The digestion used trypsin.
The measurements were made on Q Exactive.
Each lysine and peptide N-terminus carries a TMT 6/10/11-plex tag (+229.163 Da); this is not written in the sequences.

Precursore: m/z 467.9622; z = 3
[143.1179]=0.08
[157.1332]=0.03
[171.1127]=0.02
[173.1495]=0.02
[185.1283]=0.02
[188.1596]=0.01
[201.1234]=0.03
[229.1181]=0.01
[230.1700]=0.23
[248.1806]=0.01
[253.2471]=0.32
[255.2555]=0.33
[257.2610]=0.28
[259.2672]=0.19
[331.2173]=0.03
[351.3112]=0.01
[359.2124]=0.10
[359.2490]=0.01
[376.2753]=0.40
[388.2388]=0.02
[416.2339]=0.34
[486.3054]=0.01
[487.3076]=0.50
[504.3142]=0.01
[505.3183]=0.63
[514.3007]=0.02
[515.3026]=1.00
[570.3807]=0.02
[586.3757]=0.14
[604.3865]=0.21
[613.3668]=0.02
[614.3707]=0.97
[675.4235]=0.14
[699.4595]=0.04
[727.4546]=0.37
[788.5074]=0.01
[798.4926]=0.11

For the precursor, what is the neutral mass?
Neutral mass: 1400.865 Da; formula: (m/z − 1.00728) × 3.

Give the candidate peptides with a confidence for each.
EGVVLAVEK, 0.99

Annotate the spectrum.
b3 = 515.3026; b4 = 614.3707; y2 = 505.3183; a3 = 487.3076; y1 = 376.2753; b5 = 727.4546; b2 = 416.2339; tag ion = 230.1700; y3 = 604.3865; y3-H2O = 586.3757; y4 = 675.4235; b6 = 798.4926; b1 = 359.2124; AV-CO internal = 143.1179; a5 = 699.4595; LA-CO internal = 157.1332; VE-CO internal = 201.1234; a1 = 331.2173; a2 = 388.2388; LA internal = 185.1283; AV internal = 171.1127; y5 = 788.5074; y1-NH3 = 359.2490; VE internal = 229.1181

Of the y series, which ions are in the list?
y1, y2, y3, y4 and y5.